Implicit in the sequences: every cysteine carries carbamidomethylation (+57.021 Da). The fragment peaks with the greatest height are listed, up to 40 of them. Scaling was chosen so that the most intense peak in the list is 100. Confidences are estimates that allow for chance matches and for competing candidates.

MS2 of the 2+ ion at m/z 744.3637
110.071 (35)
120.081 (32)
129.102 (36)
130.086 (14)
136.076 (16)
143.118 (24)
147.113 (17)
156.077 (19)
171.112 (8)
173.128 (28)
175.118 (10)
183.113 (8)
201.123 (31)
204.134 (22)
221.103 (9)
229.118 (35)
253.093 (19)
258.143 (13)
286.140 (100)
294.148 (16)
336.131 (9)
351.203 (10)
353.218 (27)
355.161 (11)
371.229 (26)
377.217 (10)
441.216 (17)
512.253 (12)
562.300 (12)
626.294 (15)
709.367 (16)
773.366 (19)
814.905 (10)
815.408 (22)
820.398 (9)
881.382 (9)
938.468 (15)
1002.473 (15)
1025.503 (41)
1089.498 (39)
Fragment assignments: 147.113 [y(1)]; 294.148 [y(2)]; 441.216 [y(3)]; 512.253 [y(4)]; 626.294 [y(5)]; 773.366 [y(6)]; 1002.473 [y(8)]; 1089.498 [y(9)]; 229.118 [b(2)]; 286.140 [b(3)]; 129.102 [y(1)-18]; 130.086 [y(1)-17]; 377.217 [y(3)-64]; 562.300 [y(5)-64]; 709.367 [y(6)-64]; 938.468 [y(8)-64]; 1025.503 [y(9)-64]; 201.123 [a(2)]; 258.143 [a(3)]; 143.118 [internal GI-28]; 171.112 [internal GI]; 120.081 [Imm-F]
Candidate: IDGISTQFNAFM[+15.9949]K (99%)
Calculated mass: 1486.7126 Da
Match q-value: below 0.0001
From protein: Chloride intracellular channel (DPMN_043868, A0A9D4D3I0)

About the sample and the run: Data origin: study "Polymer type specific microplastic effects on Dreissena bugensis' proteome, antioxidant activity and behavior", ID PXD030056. Sample organism: Dreissena rostriformis bugensis. Sample details: material: digestive gland. The proteins were cleaved with trypsin. Spectrometer: Q Exactive HF-X.